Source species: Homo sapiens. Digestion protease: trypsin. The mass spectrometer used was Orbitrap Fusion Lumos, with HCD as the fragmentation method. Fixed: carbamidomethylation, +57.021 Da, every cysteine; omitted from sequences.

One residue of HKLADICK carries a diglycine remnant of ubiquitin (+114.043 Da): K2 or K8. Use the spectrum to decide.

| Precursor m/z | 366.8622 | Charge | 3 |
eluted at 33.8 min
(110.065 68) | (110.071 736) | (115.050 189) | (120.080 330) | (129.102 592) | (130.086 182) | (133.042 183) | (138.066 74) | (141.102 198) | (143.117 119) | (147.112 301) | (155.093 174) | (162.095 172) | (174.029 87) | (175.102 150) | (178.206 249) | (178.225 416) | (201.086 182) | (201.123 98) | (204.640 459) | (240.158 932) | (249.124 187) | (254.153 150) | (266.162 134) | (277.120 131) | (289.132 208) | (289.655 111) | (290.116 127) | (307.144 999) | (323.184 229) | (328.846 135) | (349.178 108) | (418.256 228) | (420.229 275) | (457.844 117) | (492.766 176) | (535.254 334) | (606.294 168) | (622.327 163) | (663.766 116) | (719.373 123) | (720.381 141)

Ion(s) y1 at 147.112, y2 at 307.144 and y4 at 535.254: match for K2, no match for K8. Site = K2; peptide = HK(gg)LADICK.

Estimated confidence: 99%
Labelled peaks: 147.112 is y1 | 307.144 is y2 | 420.229 is y3 | 535.254 is y4 | 606.294 is y5 | 719.373 is y6 | 129.102 is y1-H2O | 130.086 is y1-NH3 | 289.132 is y2-H2O | 290.116 is y2-NH3 | 110.071 is imm. H | 133.042 is imm. C(cam)